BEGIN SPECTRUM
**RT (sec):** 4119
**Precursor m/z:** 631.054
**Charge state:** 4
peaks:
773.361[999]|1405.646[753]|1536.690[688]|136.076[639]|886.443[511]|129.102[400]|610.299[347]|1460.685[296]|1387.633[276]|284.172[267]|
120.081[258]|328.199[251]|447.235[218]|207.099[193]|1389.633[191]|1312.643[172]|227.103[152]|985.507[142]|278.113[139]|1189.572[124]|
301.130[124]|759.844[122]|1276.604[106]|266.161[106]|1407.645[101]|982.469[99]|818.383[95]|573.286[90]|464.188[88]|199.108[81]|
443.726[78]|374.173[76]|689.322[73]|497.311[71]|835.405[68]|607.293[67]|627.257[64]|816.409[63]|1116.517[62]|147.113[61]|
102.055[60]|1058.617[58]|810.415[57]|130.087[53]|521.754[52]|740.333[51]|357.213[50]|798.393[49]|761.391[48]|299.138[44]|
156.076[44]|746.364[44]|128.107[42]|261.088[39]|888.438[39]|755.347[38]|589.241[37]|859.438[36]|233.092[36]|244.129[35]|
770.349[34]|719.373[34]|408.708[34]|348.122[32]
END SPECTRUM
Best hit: KVETDKDPEFSEMVLYYYHK, near certain
PTMs: none
Theoretical neutral mass: 2520.1883 Da
Share of listed intensity explained: 74%
Taxon: Drosophila melanogaster
Measured neutral mass: 2520.187 Da
Order not fixed by the main ion series: K1-E3, T4-D5, K6-D7, P8-E9
Fragment matches:
ion	m/z
y5	773.361
b12	1405.646
b13	1536.690
imm. Y	136.076
y6	886.443
y1-H2O	129.102
y4	610.299
b12-H2O	1387.633
y2	284.172
imm. F	120.081
y3	447.235
int(PE)	227.103
y7	985.507
b10	1189.572
int(YH)	301.130
b13-H2O²⁺	759.844
b11	1276.604
y2-H2O	266.161
b14²⁺	818.383
b5	573.286
int(PE-CO)	199.108
y6²⁺	443.726
int(PEF)	374.173
int(YYYH)	627.257
b7	816.409
y1	147.113
imm. E	102.055
y1-NH3	130.087
b9²⁺	521.754
b3	357.213
b7-H2O	798.393
int(EM)	261.088
int(DK)	244.129
b7²⁺	408.708
int(SEM)	348.122

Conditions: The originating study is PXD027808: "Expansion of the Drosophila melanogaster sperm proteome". The sample analysed here came from Drosophila melanogaster. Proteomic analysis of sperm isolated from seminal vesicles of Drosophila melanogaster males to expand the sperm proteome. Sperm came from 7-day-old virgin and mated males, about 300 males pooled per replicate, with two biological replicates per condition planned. The sample: strain: w1118; material: sperm from seminal vesicles; time: 7 days old; medium: cornmeal medium. Proteolysis: trypsin. Which instrument? Q Exactive.